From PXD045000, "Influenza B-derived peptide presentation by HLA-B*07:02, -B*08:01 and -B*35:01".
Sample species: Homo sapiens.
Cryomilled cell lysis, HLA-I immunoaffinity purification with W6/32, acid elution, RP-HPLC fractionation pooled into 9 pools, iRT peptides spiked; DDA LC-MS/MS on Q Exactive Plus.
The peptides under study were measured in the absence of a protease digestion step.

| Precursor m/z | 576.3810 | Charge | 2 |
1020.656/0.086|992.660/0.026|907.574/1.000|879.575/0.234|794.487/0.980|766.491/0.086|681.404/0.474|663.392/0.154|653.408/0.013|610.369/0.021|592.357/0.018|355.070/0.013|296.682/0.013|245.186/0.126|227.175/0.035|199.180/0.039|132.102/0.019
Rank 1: RPAALTALLLL
Confidence: 0.99
Formula: C54H98N14O13 | Calculated mass: 1150.7438 Da | Error: +3.2 ppm | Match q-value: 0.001 | Protein: Thioredoxin domain-containing protein 5 (TXNDC5, Q8NBS9) | Organism: Homo sapiens | Order not fixed by the main ion series: R1-T6
Labelled peaks: {"b_9": 907.57, "b_8": 794.49, "b_7": 681.40, "a_9": 879.58, "b_7-18": 663.39, "y_2": 245.19, "b_10": 1020.66, "a_8": 766.49, "y_2-18": 227.18, "a_10": 992.66, "b_6": 610.37, "y_1": 132.10, "b_6-18": 592.36, "b_6-18(2+)": 296.68, "a_7": 653.41}